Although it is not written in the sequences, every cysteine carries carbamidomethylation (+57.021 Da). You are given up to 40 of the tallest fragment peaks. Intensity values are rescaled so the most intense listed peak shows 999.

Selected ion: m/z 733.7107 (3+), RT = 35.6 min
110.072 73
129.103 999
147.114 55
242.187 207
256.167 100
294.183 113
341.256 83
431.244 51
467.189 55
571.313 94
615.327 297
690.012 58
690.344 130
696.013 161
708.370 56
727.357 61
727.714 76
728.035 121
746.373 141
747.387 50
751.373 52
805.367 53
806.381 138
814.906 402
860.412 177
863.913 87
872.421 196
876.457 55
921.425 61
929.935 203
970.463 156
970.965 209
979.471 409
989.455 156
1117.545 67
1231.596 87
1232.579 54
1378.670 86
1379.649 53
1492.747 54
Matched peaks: y1 +K (147.114), y2 +F (294.183), y3 +H (431.244), y5 +PS (615.327), y6 +M (746.373), y7 +N (860.412), y8 +E (989.455), y9 +K (1117.545), y10 +N (1231.596), y11 +F (1378.670), y13++ +HL (814.906), y14++ +N[+0.9840] (872.421), y15++ +D (929.935), y16++ +V (979.471), y17+++ +K (696.013), b2 +IK (242.187), b3 +V (341.256), b5 +DN[+0.9840] (571.313), b6 +H (708.370), y1-H2O (129.103), y14-NH3++ (863.913), y15-NH3++ (921.425), y16-H2O++ (970.463), y16-NH3++ (970.965), prec-NH3+++ (728.035), internal VDN[+0.9840]H (467.189), H immonium (110.072)
First choice: IKVDN[+0.9840]HLFNKENMPSHFK, firm, 99%
Chemical formula: C99H151N27O28S
Theoretical neutral mass: 2198.0943 Da
Precursor mass error: +7.3 ppm
Explained intensity: 84%
Bonds covered: 16 of 17
From protein: Phosphatidylinositol 5-phosphate 4-kinase type-2 alpha (PIP4K2A, P48426)
Protein positions: 72-89
Measured neutral mass: 2198.110 Da
Order not fixed by the main ion series: P14-S15

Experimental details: Sample species: Homo sapiens. Protein digestion was performed with trypsin. MS/MS fragmentation: HCD.